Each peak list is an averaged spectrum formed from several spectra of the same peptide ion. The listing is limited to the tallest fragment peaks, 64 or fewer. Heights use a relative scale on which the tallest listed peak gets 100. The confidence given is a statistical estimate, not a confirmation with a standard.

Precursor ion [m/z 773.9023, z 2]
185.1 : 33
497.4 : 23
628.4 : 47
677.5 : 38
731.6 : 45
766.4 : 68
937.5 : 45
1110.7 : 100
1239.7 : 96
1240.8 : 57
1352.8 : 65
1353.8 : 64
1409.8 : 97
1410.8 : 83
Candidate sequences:
1. HGLEISQPGLQPDR [0.90]
Molecular formula: C66H107N21O22; Share of listed intensity explained: 73%
Fragment assignments: 497.4 is y4-H2O, 628.4 is y5, 1110.7 is y10, 1239.7 is y11, 1240.8 is y11 isotope, 1352.8 is y12, 1353.8 is y12 isotope, 1409.8 is y13, 1410.8 is y13 isotope

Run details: Sampled organism(s): Zea mays. Fragmentation by HCD. MS2 resolution: low (0.5 m/z tolerance).